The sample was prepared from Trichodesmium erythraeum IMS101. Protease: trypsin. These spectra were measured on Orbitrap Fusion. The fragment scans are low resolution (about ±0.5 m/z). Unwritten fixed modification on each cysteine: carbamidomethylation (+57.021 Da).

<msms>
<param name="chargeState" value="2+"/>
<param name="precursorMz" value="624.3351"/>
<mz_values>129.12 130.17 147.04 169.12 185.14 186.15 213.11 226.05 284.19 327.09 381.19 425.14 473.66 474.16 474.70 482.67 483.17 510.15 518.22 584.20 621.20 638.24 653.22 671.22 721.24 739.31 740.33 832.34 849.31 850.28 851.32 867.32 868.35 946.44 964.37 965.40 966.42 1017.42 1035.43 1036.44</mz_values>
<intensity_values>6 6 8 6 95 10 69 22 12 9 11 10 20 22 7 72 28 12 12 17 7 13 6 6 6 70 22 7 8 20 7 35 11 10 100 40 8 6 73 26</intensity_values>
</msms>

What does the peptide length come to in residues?
A total of 11 residues.

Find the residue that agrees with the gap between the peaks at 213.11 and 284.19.
Gap of 71.08 observed, consistent with residue mass 71.04 for alanine (A).

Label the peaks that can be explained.
y(1)-H2O = 129.12 | y(1) = 147.04 | a(2) = 185.14 | b(2) = 213.11 | b(3) = 284.19 | y(3) or b(4) = 381.19 | y(7)-H2O++ = 425.14 | y(8)-H2O++ = 473.66 | y(8)++ = 482.67 | y(4) = 510.15 | y(9)++ = 518.22 | y(5)-NH3 = 621.20 | y(5) = 638.24 | y(6) = 739.31 | y(6) 13C = 740.33 | y(7)-NH3 or b(8)-NH3 = 850.28 | y(7) = 867.32 | y(7) 13C = 868.35 | y(8)-H2O = 946.44 | y(8) = 964.37 | y(8) 13C = 965.40 | y(9)-H2O = 1017.42 | y(9) = 1035.43 | y(9) 13C = 1036.44

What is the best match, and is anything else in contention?
VIAPQTQESFK
Reliability: 0.99